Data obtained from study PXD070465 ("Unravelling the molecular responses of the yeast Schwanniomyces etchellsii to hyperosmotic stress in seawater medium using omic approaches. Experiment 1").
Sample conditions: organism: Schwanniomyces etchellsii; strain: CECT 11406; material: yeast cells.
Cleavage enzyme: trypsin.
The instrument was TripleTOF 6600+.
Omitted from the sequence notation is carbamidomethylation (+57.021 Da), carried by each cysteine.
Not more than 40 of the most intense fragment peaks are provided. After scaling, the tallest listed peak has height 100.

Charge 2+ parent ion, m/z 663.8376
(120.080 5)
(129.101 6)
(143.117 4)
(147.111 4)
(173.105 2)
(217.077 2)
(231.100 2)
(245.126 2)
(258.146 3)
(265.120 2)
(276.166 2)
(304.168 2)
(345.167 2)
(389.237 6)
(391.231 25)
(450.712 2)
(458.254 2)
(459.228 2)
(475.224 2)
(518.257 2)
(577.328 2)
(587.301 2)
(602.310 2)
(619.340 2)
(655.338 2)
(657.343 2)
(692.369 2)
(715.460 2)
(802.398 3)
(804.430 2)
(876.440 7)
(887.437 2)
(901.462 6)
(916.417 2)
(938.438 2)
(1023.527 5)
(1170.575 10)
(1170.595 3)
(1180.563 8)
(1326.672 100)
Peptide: GVFFSERDLEK
Est. probability: 0.99
Chemical formula: C60H91N15O19
Explained intensity: 67%
Bonds covered: 5 of 10
Stretches of unproven order: G1-V2, S5-D8, L9-E10
Assigned peaks:
120.08 imm. F
129.10 a2
147.11 y1
258.15 y2-H2O
276.17 a3
304.17 b3
389.24 y3
655.34 prec-NH3^2+
876.44 y7
938.44 b8
1023.53 y8
1170.58 y9
1180.56 b10
1326.67 prec